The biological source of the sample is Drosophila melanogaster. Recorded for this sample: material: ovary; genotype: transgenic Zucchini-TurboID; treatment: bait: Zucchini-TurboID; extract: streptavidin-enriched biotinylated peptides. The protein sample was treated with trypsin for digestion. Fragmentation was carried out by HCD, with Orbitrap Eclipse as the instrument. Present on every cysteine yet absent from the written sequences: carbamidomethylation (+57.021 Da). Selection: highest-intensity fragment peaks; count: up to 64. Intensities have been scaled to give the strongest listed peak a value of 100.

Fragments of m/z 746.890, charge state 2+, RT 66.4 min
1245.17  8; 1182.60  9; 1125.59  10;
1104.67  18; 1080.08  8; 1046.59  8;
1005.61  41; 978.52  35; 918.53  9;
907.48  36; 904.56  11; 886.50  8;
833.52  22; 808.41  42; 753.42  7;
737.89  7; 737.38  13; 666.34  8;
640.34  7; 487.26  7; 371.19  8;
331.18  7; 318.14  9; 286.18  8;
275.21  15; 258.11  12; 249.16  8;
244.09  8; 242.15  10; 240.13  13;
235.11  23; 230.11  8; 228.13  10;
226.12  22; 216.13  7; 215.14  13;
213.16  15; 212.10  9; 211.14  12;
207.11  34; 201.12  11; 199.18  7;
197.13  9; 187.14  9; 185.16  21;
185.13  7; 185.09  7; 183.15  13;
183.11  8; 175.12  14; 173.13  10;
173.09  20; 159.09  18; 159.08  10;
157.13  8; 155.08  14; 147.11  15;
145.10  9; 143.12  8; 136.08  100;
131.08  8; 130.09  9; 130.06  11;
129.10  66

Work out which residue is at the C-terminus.
That is arginine (R).

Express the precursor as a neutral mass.
That works out to 1491.765 Da: (m/z − 1.00728) × 2.

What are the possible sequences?
GVGPGFAVAAALFCR
Conf.: secure
Other contenders: -

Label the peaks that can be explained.
129.10 a2 | 175.12 y1 | 212.10 GPG internal | 242.15 AVA internal | 640.34 y12^2+ | 666.34 y5 | 737.38 y6 | 737.89 precursor-18^2+ | 808.41 y7 | 907.48 y8 | 978.52 y9 | 1125.59 y10 | 1182.60 y11

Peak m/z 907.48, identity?
The annotation at m/z 907.48 is y8, which stands for the last 8 residues (VAAALFCR), charge 1+.